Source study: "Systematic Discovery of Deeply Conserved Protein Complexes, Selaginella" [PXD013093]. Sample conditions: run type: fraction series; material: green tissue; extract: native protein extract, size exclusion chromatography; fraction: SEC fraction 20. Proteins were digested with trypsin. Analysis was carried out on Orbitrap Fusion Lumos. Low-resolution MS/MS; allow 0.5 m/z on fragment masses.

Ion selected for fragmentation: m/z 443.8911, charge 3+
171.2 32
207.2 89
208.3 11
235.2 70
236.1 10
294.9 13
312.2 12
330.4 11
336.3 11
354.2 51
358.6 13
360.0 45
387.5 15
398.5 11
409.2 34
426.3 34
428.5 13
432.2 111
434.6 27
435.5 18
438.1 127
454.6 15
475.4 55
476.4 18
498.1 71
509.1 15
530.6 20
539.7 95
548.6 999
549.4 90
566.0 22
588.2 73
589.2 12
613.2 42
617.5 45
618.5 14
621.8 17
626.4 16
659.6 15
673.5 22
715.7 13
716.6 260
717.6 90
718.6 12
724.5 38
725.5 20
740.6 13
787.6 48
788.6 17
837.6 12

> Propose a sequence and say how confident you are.
#1 SFTSTFAIYHR - 99%

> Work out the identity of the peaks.
a2 207.2 | b2 235.2 | precursor-H2O^3 438.1 | y3 475.4 | y3 13C 476.4 | y8^2 498.1 | y9-H2O^2 or y9-NH3^2 539.7 | y9^2 548.6 | y4 588.2 | y4 13C 589.2

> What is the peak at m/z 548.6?
At m/z 548.6: y9^2, corresponding to the last 9 residues (TSTFAIYHR), charge 2+.

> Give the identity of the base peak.
Ion: y9^2. m/z: 548.6. Corresponds to the last 9 residues (TSTFAIYHR), charge 2+.

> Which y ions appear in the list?
y3, y4, y8 and y9.